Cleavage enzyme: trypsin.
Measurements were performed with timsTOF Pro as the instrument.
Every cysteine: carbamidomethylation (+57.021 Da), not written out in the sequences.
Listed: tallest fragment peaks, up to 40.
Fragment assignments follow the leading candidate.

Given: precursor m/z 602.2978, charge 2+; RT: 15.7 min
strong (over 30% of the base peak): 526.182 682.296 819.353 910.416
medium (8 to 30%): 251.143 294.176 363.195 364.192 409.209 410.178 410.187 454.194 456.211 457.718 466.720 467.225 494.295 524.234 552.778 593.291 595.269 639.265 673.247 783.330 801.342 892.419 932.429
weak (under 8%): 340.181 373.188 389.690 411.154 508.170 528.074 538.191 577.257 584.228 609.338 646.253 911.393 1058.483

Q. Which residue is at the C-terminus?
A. Lysine [K].

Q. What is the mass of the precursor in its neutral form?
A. Take the m/z, subtract 1.00728, multiply what remains by 2, and you get 1202.581 Da.

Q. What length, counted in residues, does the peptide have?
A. Length: 11 residues.

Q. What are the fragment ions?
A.
294.176	y2 +FK
409.209	y3 +D
524.234	y4 +D
595.269	y5 +A
682.296	y6 +S
819.353	y7 +H
410.187	y7(2+)
932.429	y8 +I
466.720	y8(2+)
609.338	b6
910.416	b9 +ADD
577.257	y5-18
801.342	y7-18
457.718	y8-18(2+)
892.419	b9-18
593.291	precursor-18(2+)

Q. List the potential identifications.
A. TGLIHSADDFK, probability 99%

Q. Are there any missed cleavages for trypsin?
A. No missed sites.

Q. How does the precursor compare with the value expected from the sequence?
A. The error is -10.0 ppm relative to the theoretical m/z of 602.3039.